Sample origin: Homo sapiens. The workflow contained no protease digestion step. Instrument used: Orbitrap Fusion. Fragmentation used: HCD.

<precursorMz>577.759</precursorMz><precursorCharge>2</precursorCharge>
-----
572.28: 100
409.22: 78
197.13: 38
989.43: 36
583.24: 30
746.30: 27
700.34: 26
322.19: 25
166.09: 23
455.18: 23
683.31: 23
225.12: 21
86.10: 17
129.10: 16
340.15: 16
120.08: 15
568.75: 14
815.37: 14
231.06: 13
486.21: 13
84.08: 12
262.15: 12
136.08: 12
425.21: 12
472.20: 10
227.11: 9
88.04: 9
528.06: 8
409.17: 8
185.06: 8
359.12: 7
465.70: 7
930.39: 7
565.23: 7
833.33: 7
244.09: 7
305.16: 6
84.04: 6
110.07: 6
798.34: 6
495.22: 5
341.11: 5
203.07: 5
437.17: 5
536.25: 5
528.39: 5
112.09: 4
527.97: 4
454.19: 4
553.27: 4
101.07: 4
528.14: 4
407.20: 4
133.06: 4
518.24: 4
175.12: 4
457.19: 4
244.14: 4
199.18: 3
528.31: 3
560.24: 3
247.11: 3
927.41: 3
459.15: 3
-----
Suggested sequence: (pyro)-QLDDQYSRF (99%)
Modifications: cyclisation to pyroglutamate on the N-terminus | Chemical formula: C51H71N13O18 | Calculated monoisotopic mass: 1153.5040 Da | Intensity explained: 81% | Cleavages seen: 7 of 8 | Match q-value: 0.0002 | Protein match: Signal transducer and activator of transcription 1-alpha/beta (STAT1, P42224) | Residues: 63-71 | Taxon: Homo sapiens | Neutral mass: 1153.503 Da | Order not fixed by the main ion series: Q1-L2
Fragment assignments:
m/z 166.09: y1
m/z 322.19: y2
m/z 409.22: y3
m/z 572.28: y4
m/z 700.34: y5
m/z 815.37: y6
m/z 930.39: y7
m/z 465.70: y7++
m/z 225.12: b2
m/z 340.15: b3
m/z 455.18: b4
m/z 583.24: b5
m/z 746.30: b6
m/z 833.33: b7
m/z 989.43: b8
m/z 495.22: b8++
m/z 305.16: y2-NH3
m/z 683.31: y5-NH3
m/z 798.34: y6-NH3
m/z 457.19: y7-NH3++
m/z 437.17: b4-H2O
m/z 565.23: b5-H2O
m/z 486.21: b8-H2O++
m/z 84.04: a1
m/z 197.13: a2
m/z 568.75: precursor-H2O++
m/z 203.07: int(DD-CO)
m/z 231.06: int(DD)
m/z 244.09: int(DQ)
m/z 244.14: int(SR)
m/z 359.12: int(DDQ)
m/z 407.20: int(YSR)
m/z 472.20: int(LDDQ)
m/z 86.10: imm. L/I
m/z 88.04: imm. D
m/z 101.07: imm. Q
m/z 112.09: imm. R-NH3
m/z 120.08: imm. F
m/z 136.08: imm. Y